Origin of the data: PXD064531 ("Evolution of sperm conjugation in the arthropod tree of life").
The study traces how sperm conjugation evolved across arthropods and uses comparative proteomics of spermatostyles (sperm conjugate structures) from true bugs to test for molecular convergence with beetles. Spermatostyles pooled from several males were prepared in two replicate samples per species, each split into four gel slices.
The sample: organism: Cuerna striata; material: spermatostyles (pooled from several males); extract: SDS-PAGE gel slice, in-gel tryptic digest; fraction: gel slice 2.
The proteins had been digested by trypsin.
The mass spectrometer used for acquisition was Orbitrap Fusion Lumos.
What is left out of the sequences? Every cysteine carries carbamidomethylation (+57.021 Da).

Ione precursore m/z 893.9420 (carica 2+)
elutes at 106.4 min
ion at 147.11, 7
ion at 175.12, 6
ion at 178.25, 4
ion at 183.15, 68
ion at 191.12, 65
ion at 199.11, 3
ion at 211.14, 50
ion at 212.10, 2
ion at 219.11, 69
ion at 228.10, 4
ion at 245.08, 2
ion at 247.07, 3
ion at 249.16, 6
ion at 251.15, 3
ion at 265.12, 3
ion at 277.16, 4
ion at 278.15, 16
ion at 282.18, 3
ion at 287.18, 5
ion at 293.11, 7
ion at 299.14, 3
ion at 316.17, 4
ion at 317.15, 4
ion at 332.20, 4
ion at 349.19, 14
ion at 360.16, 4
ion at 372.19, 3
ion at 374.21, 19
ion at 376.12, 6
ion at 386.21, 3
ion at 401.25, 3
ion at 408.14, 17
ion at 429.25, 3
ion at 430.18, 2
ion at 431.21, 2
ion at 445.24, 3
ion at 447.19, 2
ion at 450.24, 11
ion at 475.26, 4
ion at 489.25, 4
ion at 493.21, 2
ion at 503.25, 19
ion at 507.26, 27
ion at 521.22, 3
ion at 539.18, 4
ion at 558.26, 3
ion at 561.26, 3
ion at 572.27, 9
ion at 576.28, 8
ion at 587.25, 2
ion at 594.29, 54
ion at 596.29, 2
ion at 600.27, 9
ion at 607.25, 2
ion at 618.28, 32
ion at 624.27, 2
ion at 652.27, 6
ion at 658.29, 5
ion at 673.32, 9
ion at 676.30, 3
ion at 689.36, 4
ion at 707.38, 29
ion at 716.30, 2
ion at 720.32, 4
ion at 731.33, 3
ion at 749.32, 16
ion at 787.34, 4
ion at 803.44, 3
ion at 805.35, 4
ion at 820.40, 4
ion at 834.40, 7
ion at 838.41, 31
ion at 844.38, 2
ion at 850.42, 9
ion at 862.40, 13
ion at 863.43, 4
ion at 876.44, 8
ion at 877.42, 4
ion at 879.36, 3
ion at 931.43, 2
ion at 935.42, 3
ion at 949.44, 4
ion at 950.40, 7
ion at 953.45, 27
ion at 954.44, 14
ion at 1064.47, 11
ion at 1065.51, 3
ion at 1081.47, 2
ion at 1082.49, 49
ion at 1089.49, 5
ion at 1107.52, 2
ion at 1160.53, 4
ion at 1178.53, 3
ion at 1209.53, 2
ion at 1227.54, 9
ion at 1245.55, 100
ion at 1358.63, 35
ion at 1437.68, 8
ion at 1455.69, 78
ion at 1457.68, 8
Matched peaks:
* 147.11 = y1
* 278.15 = y2
* 349.19 = y3
* 450.24 = y4
* 507.26 = y5
* 594.29 = y6
* 707.38 = y7
* 838.41 = y8
* 953.45 = y9
* 1082.49 = y10
* 1245.55 = y11
* 1358.63 = y12
* 1455.69 = y13
* 219.11 = b2
* 332.20 = b3
* 429.25 = b4
* 489.25 = y5-H2O
* 576.28 = y6-H2O
* 689.36 = y7-H2O
* 1064.47 = y10-H2O
* 1227.54 = y11-H2O
* 1437.68 = y13-H2O
* 191.12 = a2
* 401.25 = a4
* 183.15 = IP-CO internal
* 211.14 = IP internal
* 245.08 = EN[+0.9840] internal
* 247.07 = N[+0.9840]M internal
* 249.16 = LY-CO internal
* 265.12 = YE-CO internal
* 277.16 = LY internal
* 293.11 = YE internal
* 317.15 = SGTA internal
* 360.16 = N[+0.9840]ML internal
* 374.21 = PLY internal
* 376.12 = EN[+0.9840]M internal
* 408.14 = YEN[+0.9840] internal
* 447.19 = N[+0.9840]MLS internal
* 503.25 = PLYE internal
* 521.22 = LYEN[+0.9840] internal
* 539.18 = YEN[+0.9840]M internal
* 618.28 = PLYEN[+0.9840] internal
* 749.32 = PLYEN[+0.9840]M internal
ID: AFIPLYEN[+0.9840]MLSGTAMK
Match probability: 0.99
Modifications: deamidation on N8; Monoisotopic mass: 1785.8681 Da; Precursor mass error: +0.7 ppm; Intensity explained: 79%; Protein match: Cytosol aminopeptidase (g.23098, A0A1B6G7K8); Protein positions: 317-332; Residues whose order the peaks leave open: A1-F2